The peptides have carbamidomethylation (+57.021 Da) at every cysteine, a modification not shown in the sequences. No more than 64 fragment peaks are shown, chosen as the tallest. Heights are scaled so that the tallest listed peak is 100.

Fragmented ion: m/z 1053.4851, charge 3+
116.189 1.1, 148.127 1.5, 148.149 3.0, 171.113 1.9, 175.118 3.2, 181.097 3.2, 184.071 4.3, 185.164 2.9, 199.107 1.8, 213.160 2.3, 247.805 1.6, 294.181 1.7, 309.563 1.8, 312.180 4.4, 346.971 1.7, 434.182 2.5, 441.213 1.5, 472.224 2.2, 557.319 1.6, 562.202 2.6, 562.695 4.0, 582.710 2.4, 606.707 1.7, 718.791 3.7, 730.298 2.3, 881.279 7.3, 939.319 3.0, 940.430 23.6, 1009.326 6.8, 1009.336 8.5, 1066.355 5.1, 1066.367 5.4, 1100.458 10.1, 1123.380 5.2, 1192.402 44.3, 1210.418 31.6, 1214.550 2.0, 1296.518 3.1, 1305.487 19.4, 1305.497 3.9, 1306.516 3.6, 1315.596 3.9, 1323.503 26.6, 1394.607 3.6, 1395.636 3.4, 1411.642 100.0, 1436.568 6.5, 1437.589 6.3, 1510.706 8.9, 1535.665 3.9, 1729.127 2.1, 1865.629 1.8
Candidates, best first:
1) (pyro)-QGGAHCGDDGAGGSLLVLVPTLCPLCEEHR - firm, 99%
Mods: cyclisation to pyroglutamate on the N-terminus | Elemental formula: C131H208N40O45S3 | Monoisotopic mass: 3157.4379 Da | Mass error: -1.4 ppm | Explained intensity: 83% | Backbone bonds with an ion: 17 of 29 | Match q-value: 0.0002
Fragment assignments: 1411.642 is y11, 1192.402 is b14-18, 1210.418 is b14, 1323.503 is b15, 940.430 is y7, 1305.487 is b15-18, 1100.458 is y8, 1510.706 is y12, 1009.336 is b11, 881.279 is b9, 1436.568 is b16, 1066.367 is b12, 1123.380 is b13, 312.180 is y2, 1535.665 is b17, 718.791 is b16^2, 1394.607 is y11-17, 181.097 is internal PT-18, 175.118 is y1, 185.164 is internal LV-28, 562.202 is b13^2, 434.182 is b5, 213.160 is internal LV, 730.298 is y5, 472.224 is internal PTLC, 171.113 is internal PT-28, 199.107 is internal PT, 441.213 is y3

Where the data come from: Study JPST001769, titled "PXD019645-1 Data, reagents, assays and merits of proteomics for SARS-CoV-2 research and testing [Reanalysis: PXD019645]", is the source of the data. The digest was prepared with trypsin. The instrument was Orbitrap Fusion Lumos.